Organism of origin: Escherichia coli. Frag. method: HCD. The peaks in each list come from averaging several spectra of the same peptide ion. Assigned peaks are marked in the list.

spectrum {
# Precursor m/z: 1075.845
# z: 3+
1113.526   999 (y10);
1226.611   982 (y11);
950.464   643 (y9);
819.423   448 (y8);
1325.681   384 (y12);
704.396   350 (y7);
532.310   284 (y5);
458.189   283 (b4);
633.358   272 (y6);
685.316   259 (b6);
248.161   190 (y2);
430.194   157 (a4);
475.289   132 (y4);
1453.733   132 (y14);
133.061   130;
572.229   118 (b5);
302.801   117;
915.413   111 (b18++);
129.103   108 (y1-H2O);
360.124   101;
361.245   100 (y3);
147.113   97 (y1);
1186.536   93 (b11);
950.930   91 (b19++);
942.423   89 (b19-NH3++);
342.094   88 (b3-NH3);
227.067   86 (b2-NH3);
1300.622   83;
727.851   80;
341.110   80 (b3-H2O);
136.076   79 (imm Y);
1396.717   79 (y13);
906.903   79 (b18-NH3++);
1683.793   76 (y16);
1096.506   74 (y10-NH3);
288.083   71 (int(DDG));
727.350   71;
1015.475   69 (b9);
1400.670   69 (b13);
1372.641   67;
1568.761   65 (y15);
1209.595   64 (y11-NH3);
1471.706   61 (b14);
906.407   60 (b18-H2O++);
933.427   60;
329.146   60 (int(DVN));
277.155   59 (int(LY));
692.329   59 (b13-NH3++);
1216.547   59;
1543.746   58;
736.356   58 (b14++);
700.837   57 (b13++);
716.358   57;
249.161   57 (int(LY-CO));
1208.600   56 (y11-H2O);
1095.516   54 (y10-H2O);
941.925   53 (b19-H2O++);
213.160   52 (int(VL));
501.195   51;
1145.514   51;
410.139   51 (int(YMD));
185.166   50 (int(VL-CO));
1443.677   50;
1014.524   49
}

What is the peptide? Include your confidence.
DQDVNIDKSGNLTAADDGAVLYMDATGNLTK
P(correct): 99%
Other contenders: none found

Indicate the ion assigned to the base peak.
m/z 1113.526 is labelled y10, which refers to the last 10 residues (YMDATGNLTK), charge 1+.

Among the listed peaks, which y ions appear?
y1, y2, y3, y4, y5, y6, y7, y8, y9, y10, y11, y12, y13, y14, y15 and y16.